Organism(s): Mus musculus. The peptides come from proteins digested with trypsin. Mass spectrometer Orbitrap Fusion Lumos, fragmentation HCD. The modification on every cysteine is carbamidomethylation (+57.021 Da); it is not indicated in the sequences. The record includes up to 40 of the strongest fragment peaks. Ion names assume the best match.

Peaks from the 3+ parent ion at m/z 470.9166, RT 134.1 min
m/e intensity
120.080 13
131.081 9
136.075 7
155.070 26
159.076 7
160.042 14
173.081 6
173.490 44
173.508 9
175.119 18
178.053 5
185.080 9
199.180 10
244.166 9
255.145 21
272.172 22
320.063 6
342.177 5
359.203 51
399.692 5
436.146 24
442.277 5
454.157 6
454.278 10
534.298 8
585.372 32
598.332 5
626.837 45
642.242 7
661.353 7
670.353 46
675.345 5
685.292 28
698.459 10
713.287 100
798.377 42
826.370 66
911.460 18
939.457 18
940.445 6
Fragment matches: 713.287 = b7 | 826.370 = b8 | 359.203 = y3 | 670.353 = y12++ | 626.837 = y11++ | 798.377 = a8 | 585.372 = y5 | 685.292 = a7 | 272.172 = y2 | 255.145 = y2-NH3 | 911.460 = a9 | 175.119 = y1 | 939.457 = b9 | 120.080 = imm(F) | 698.459 = y6 | 454.278 = y4-H2O | 131.081 = a2 | 534.298 = y9++ | 159.076 = b2 | 661.353 = y12-H2O++ | 342.177 = y3-NH3 | 598.332 = y10++
Best hit: ASGQAFELILSPR and a sodium ion in place of a proton (+21.982 Da), position not fixed by the fragments
Conf.: fairly confident
Protein match: Stathmin (Stmn1, P54227)
Organism: Mus musculus
Observed mass: 1409.728 Da